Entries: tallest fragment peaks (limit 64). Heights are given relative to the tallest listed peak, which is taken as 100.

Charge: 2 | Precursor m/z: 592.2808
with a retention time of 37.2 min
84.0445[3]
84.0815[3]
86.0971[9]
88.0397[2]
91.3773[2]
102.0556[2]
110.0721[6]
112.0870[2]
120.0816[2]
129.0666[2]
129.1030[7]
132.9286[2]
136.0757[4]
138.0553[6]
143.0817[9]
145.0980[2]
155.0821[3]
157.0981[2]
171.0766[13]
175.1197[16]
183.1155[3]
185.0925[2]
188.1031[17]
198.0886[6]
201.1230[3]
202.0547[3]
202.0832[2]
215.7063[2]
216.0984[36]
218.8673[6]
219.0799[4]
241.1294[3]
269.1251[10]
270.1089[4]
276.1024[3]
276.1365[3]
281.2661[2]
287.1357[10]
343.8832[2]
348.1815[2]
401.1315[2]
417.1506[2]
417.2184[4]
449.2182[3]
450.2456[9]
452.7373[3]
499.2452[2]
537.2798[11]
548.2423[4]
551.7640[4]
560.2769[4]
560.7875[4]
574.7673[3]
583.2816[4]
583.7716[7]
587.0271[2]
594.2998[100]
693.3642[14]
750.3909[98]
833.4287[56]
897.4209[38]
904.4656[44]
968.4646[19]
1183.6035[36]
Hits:
* NTAM[Oxidation]GVGSFQR (confidence 99%)
Monoisotopic mass: 1182.5452 Da; Precursor error: +1.6 ppm; Share of listed intensity explained: 77%; Cleavages seen: 8 of 10; Precursor neutral mass: 1182.547 Da; Residues whose order the peaks leave open: N1-T2, F9-Q10
Peak annotations:
84.04 Q-NH3 immonium
112.09 R-NH3 immonium
120.08 F immonium
129.10 GV-CO internal
157.10 GV internal
175.12 y_1
188.10 a_2
198.09 b_2-H2O
216.10 b_2
219.08 AM[Oxidation] internal
269.13 b_3-H2O
270.11 b_3-NH3
276.10 AM[Oxidation]G internal
276.14 FQ internal
287.14 b_3
417.15 b_4-NH3
417.22 y_8-CH4SO++
449.22 y_8++
450.25 y_3
537.28 y_4
583.28 precursor-H2O++
583.77 precursor-NH3++
594.30 y_5
693.36 y_6
750.39 y_7
833.43 y_8-CH4SO
897.42 y_8
904.47 y_9-CH4SO
968.46 y_9

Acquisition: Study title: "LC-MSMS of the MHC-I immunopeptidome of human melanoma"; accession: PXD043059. The sample derives from Homo sapiens. Experimental condition: extract: MHC class I immunoprecipitated peptides. Was there a digestion step? No, the peptides were measured without protease treatment. The mass spectrometer used for acquisition was orbitrap.